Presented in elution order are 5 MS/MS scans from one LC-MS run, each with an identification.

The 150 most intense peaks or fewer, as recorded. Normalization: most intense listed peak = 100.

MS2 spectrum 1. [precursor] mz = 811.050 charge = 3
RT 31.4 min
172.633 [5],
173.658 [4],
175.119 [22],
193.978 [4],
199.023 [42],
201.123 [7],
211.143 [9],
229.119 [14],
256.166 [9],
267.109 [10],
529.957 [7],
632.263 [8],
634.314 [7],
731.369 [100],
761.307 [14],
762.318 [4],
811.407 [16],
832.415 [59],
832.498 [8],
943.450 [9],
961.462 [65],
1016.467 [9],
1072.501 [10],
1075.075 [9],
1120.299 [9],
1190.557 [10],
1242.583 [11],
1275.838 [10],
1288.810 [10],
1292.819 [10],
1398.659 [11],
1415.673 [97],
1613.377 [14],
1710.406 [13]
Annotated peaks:
* 175.12 = y1
* 201.12 = internal-VE-CO
* 229.12 = internal-VE
* 256.17 = b3
* 267.11 = internal-HE
* 634.31 = y5
* 731.37 = y6
* 832.42 = y7
* 943.45 = y8-H2O
* 961.46 = y8
* 1016.47 = b9
* 1072.50 = y9-NH3
* 1190.56 = y10
* 1398.66 = y12-NH3
* 1415.67 = y12
Ranked matches:
- GVVETTYHEPQTQETPTQTER 90%
Explained intensity: 68%; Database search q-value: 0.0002; Taxon: Schistosoma mansoni; Neutral mass: 2430.128 Da

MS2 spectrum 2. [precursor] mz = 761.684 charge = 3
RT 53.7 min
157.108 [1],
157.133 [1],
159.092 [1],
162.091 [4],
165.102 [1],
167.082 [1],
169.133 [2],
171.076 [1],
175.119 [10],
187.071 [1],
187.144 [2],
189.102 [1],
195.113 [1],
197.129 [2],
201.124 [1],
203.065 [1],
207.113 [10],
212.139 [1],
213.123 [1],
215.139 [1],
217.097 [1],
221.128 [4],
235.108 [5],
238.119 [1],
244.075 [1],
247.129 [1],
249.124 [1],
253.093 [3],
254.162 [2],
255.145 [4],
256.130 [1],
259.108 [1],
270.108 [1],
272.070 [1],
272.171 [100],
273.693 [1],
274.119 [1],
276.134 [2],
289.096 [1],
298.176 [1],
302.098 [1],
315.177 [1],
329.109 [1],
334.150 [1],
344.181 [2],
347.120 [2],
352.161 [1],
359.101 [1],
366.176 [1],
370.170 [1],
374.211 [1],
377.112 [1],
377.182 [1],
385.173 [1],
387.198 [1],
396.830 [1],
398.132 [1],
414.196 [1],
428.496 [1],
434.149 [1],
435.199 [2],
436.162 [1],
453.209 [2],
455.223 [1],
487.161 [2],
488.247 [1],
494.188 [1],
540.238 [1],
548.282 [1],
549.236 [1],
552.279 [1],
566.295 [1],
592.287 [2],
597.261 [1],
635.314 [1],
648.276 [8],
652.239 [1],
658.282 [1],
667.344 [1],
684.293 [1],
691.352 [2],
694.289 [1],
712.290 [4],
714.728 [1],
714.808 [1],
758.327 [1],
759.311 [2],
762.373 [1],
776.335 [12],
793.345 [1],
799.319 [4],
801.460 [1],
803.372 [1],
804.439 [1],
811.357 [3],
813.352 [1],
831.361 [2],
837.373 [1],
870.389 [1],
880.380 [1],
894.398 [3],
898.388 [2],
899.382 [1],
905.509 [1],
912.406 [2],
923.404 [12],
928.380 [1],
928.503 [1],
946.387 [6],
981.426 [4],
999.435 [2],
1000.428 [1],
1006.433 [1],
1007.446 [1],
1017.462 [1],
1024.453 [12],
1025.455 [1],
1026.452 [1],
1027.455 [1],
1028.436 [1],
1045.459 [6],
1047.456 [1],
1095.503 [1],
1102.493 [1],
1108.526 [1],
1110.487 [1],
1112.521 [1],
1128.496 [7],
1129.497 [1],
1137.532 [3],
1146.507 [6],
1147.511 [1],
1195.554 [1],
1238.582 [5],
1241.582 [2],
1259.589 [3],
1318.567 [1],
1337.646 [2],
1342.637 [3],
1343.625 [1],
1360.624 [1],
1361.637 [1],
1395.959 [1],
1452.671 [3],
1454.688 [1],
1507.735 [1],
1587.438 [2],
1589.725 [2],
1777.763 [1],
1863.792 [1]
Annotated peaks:
* 157.11 = y1-H2O
* 175.12 = y1
* 187.14 = internal-TL-CO
* 197.13 = internal-TL-H2O
* 201.12 = internal-SI
* 203.07 = internal-SD
* 207.11 = a2
* 215.14 = internal-TL
* 217.10 = b2-H2O
* 221.13 = internal-TF-CO
* 235.11 = b2
* 249.12 = internal-TF
* 253.09 = internal-HD
* 254.16 = y2-H2O
* 255.15 = y2-NH3
* 272.17 = y2
* 274.12 = b3-H2O
* 276.13 = internal-FQ
* 289.10 = internal-QC(+57.02)
* 347.12 = internal-SGSD
* 352.16 = internal-HDV
* 359.10 = internal-C(+57.02)TD-H2O
* 366.18 = internal-IHD
* 370.17 = y3-NH3
* 377.11 = internal-C(+57.02)TD
* 377.18 = internal-TFQ
* 387.20 = y3
* 436.16 = internal-FQC(+57.02)
* 453.21 = internal-DSIH
* 488.25 = y4
* 494.19 = b5
* 648.28 = y5
* 758.33 = y6-H2O
* 759.31 = y6-NH3
* 776.34 = y6
* 803.37 = a8
* 813.35 = b8-H2O
* 831.36 = b8
* 923.40 = y7
* 928.38 = b9-H2O
* 946.39 = b9
* 1006.43 = b18²⁺
* 1017.46 = a10
* 1024.45 = y8
* 1025.46 = y8 isotope
* 1026.45 = y8 2nd isotope
* 1027.46 = b10-H2O
* 1045.46 = b10
* 1128.50 = b11-H2O
* 1129.50 = b11-H2O isotope
* 1137.53 = y9
* 1146.51 = b11
* 1147.51 = b11 isotope
* 1238.58 = y10
* 1241.58 = b12-H2O
* 1259.59 = b12
* 1337.65 = y11
* 1342.64 = b13-H2O
* 1360.62 = b13
* 1361.64 = b13 isotope
* 1452.67 = y12
* 1589.73 = y13
Ranked matches:
- FSGSDSIHDVTLTFQC(+57.02)TDPR 99%
Explained intensity: 77%; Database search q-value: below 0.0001; Neutral mass: 2282.030 Da

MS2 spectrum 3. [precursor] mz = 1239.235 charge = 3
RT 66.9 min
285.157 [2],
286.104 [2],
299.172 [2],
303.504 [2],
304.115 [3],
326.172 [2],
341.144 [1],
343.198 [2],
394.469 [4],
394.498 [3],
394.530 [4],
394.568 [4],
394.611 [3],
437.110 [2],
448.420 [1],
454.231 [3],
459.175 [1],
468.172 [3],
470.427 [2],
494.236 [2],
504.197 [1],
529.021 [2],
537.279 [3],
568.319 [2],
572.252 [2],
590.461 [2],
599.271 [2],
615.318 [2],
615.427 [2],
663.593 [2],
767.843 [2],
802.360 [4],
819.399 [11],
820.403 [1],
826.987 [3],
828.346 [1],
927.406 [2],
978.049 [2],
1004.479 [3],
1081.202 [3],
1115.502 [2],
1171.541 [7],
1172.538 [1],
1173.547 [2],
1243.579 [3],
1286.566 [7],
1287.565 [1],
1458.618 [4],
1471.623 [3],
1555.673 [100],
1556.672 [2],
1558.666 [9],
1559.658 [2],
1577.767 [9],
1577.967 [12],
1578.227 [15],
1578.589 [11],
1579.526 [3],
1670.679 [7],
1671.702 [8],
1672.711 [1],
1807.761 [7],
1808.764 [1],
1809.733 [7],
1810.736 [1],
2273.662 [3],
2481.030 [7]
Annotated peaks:
* 285.16 = internal-NAV
* 286.10 = internal-STD-H2O
* 299.17 = internal-INA
* 304.12 = internal-STD
* 326.17 = internal-PLD
* 454.23 = internal-QPLD
* 494.24 = internal-DQIH
* 504.20 = b5
* 537.28 = y4
* 599.27 = b6-H2O
* 802.36 = b8
* 1171.54 = y9
* 1172.54 = y31³⁺
* 1286.57 = y10
* 1287.57 = y10 isotope
* 1458.62 = y12
* 1555.67 = y13
* 1556.67 = y13 isotope
* 1807.76 = y15
* 1808.76 = y15 isotope
Ranked matches:
- AESTDINAVQQGQPLDQIHDPGDDLMMMQQSFR 90%
Explained intensity: 47%; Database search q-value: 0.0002; Neutral mass: 3714.683 Da

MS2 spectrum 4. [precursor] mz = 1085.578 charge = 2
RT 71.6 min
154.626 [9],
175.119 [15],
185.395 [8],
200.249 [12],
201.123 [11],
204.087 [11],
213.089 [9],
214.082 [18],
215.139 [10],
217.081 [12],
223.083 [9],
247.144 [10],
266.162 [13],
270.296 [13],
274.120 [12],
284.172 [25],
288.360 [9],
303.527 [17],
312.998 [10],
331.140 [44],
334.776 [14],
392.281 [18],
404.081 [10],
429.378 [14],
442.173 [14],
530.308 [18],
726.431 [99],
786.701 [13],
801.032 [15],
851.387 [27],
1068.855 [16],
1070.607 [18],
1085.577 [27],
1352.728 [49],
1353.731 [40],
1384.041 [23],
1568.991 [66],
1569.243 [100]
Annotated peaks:
* 266.16 = y2-H2O
* 274.12 = b2
* 284.17 = y2
* 331.14 = b3
* 530.31 = y4
* 726.43 = y6
* 1085.58 = parent²⁺
* 1352.73 = y13
* 1353.73 = y13 isotope
Ranked matches:
- SWGFVLQGGVDQGLPVFVHK 90%
Explained intensity: 38%; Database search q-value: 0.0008; Neutral mass: 2169.141 Da

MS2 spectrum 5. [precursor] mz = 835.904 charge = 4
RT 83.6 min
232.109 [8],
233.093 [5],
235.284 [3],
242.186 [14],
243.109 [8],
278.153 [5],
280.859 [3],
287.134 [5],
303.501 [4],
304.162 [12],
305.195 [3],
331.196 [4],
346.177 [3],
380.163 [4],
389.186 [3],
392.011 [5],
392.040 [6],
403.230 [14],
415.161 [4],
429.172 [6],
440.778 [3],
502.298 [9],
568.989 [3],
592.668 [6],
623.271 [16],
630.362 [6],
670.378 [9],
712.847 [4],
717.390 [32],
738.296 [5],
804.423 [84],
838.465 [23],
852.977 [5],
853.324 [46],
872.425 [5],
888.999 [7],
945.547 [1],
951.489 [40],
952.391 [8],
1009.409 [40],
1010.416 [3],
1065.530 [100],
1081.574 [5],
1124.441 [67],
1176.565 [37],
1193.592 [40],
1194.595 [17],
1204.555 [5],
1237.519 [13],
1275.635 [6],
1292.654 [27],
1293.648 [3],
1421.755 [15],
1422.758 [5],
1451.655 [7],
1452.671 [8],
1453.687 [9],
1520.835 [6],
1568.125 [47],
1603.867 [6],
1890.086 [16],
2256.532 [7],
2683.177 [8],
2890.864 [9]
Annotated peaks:
* 278.15 = y2
* 389.19 = y3-H2O
* 429.17 = internal-NQGE
* 623.27 = y5
* 670.38 = b6
* 738.30 = y6
* 838.47 = b8
* 853.32 = y7
* 952.39 = y8
* 1009.41 = y9
* 1010.42 = y9 isotope
* 1124.44 = y10
* 1237.52 = y11
* 1451.66 = y13
Ranked matches:
- LLVQTDPALYSFINQGELTIDGVDDSEEMK 90%
Explained intensity: 27%; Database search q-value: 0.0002; Neutral mass: 3339.587 Da

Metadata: The origin of the sample is Schistosoma mansoni. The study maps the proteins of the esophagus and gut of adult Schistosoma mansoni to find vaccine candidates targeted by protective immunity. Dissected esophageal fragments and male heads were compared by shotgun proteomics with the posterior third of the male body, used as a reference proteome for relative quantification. Conditions of this sample: material: esophageal fragment; time: adult, 45 days after mouse infection. Proteolytic enzyme: trypsin.